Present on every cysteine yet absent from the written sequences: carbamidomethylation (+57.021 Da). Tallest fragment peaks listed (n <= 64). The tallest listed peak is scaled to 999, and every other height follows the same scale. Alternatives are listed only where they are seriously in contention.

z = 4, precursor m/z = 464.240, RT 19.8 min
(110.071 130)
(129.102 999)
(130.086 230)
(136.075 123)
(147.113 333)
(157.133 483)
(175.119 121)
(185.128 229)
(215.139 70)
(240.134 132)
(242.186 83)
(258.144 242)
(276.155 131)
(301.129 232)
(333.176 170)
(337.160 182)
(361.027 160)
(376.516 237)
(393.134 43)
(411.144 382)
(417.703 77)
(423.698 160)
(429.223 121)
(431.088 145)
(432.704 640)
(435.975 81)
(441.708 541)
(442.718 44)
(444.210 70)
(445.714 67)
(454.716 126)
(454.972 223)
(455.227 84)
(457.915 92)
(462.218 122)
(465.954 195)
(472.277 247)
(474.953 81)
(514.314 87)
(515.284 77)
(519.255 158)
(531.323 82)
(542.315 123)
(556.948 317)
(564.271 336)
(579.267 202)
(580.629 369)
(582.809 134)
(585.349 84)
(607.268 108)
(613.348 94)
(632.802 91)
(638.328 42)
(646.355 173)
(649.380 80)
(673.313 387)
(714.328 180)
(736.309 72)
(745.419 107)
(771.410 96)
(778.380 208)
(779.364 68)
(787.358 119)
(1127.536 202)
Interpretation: LALKYHPDKNPNEGEK at M+1
Assignment confidence: highly likely
Close rivals: none
Mods: none
Elemental formula: C82H129N23O26
Backbone bonds with an ion: 12 of 15
Protein match: DnaJ homolog subfamily A member 1 (DNAJA1, P31689)
Precursor neutral mass: 1852.931 Da (M+1 peak)
Peak labels: 110.071 imm(H); 129.102 y1-H2O; 130.086 y1-NH3; 136.075 imm(Y); 147.113 y1; 157.133 a2; 185.128 b2; 242.186 internal LK; 258.144 y2-H2O; 276.155 y2; 301.129 internal YH; 333.176 y3; 337.160 y6 2+; 376.516 y10 3+; 429.223 internal KYH; 444.210 y4-H2O; 455.227 internal PDKN; 462.218 y4; 519.255 y13 3+; 556.948 y14 3+; 564.271 y10 2+; 580.629 y15 3+; 632.802 y11 2+; 673.313 y6; 714.328 y12 2+; 778.380 y13 2+; 787.358 y7; 1127.536 y10

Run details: Sampled organism(s): Homo sapiens. Peptides were generated by digestion with trypsin. The data were collected using HCD fragmentation.